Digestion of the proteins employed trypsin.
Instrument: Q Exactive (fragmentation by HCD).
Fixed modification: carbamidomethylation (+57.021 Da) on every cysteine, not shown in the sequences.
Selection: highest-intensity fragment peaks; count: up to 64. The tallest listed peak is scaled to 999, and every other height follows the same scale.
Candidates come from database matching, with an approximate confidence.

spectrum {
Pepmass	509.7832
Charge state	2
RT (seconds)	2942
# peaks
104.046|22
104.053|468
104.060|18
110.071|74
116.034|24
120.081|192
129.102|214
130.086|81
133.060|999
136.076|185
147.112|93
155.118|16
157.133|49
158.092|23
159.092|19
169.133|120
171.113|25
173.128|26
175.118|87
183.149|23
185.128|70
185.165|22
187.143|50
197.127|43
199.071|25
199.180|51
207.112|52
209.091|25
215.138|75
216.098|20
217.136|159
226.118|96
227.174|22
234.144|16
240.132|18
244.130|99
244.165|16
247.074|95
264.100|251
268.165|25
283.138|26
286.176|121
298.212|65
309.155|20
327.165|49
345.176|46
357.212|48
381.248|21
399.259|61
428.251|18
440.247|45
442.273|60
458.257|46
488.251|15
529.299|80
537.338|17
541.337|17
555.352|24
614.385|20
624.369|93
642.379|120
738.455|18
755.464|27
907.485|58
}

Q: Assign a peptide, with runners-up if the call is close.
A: DKTIALIMN (99%)

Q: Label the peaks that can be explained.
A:
133.06 → y1
264.10 → y2
244.13 → b2
345.18 → b3
458.26 → b4
529.30 → b5
642.38 → b6
755.46 → b7
116.03 → y1-NH3
247.07 → y2-NH3
226.12 → b2-H2O
327.17 → b3-H2O
440.25 → b4-H2O
624.37 → b6-H2O
614.39 → a6
157.13 → int(IA-CO)
185.13 → int(IA)
187.14 → int(TI-CO)
197.13 → int(TI-H2O)
199.18 → int(LI-CO)
215.14 → int(TI)
227.17 → int(LI)
268.17 → int(TIA-H2O)
286.18 → int(TIA)
298.21 → int(IAL)
399.26 → int(TIAL)
104.05 → imm(M)

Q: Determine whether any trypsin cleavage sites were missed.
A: Number missed: 1, directly after K2.

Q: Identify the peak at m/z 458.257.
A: The annotation at m/z 458.257 is b4, which stands for the first 4 residues (DKTI), charge 1+.

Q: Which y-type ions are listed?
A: y1 and y2.